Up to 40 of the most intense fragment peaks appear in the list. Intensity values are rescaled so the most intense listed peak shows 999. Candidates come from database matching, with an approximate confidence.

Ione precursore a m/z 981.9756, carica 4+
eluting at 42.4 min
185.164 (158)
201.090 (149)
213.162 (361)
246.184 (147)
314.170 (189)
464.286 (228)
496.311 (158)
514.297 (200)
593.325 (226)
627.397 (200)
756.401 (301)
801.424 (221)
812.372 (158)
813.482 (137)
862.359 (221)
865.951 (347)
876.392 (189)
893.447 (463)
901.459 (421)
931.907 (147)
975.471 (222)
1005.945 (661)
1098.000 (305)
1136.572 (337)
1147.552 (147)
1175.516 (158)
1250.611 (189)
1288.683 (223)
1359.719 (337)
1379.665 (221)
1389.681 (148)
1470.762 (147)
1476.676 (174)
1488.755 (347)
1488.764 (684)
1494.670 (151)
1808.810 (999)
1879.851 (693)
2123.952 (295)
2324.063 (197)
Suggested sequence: IVLSTLGEKMSEAEIEALMAGQEDENGSVHYEAFVK 0.99
Intensity explained: 86%; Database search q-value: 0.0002; Observed mass: 3923.873 Da
Peaks accounted for:
mz,ion
246.184,y(2)
464.286,y(4)
593.325,y(5)
756.401,y(6)
893.447,y(7)
1136.572,y(10)
1250.611,y(11)
1379.665,y(12)
1494.670,y(13)
812.372,y(14)(2+)
876.392,y(15)(2+)
1808.810,y(16)
1879.851,y(17)
1005.945,y(18)(2+)
2123.952,y(19)
1098.000,y(20)(2+)
2324.063,y(21)
213.162,b(2)
627.397,b(6)
813.482,b(8)
1288.683,b(12)
1359.719,b(13)
1488.764,b(14)
801.424,b(15)(2+)
865.951,b(16)(2+)
901.459,b(17)(2+)
1476.676,y(13)-H2O
931.907,y(17)-NH3(2+)
496.311,b(5)-H2O
1470.762,b(14)-H2O
185.164,a(2)
314.170,internal-AEI

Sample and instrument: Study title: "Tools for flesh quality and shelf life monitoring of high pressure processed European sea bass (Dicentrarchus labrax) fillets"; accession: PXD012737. The biological source of the sample is Dicentrarchus labrax. Experimental condition: run type: pooled QC. The sample was digested using trypsin. Which instrument? TripleTOF 5600.